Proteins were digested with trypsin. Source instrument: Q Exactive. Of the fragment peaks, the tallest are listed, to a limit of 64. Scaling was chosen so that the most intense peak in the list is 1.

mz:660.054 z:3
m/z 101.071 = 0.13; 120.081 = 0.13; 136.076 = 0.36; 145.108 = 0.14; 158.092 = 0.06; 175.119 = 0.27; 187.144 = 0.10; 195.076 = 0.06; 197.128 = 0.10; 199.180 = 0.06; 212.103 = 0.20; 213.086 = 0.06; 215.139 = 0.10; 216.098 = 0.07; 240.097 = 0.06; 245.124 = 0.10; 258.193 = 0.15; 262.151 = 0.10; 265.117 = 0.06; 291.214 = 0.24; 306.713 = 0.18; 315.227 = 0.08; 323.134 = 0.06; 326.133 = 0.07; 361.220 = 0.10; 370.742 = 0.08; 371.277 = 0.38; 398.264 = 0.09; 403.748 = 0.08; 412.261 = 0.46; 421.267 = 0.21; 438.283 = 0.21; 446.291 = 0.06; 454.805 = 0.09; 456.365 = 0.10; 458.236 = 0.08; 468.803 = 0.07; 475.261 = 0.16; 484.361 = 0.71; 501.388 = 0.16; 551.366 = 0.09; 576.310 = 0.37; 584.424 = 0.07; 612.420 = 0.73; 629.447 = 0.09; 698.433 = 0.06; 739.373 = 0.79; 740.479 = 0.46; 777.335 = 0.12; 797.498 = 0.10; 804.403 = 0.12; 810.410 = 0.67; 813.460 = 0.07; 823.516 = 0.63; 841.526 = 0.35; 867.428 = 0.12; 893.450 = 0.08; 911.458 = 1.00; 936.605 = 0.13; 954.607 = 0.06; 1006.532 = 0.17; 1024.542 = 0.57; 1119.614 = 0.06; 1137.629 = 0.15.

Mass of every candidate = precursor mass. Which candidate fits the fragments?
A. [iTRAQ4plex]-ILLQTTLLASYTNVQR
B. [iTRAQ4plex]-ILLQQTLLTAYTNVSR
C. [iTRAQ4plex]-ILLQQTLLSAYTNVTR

Option: B; peptide: [iTRAQ4plex]-ILLQQTLLTAYTNVSR.

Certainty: high, 99%
Fragment assignments: 101.071: imm Q | 136.076: imm Y | 145.108: cleaved tag | 158.092: y1-NH3 | 175.119: y1 | 187.144: int TL-CO | 197.128: int TL-H2O | 215.139: int TL | 216.098: int TN | 245.124: y2-NH3 | 258.193: b1 | 262.151: y2 | 265.117: int YT | 361.220: y3 | 371.277: b2 | 456.365: a3 | 458.236: y4-NH3 | 475.261: y4 | 484.361: b3 | 576.310: y5 | 584.424: a4 | 612.420: b4 | 739.373: y6 | 740.479: b5 | 810.410: y7 | 823.516: b6-H2O | 841.526: b6 | 893.450: y8-H2O | 911.458: y8 | 936.605: b7-H2O | 954.607: b7 | 1006.532: y9-H2O | 1024.542: y9 | 1119.614: y10-H2O | 1137.629: y10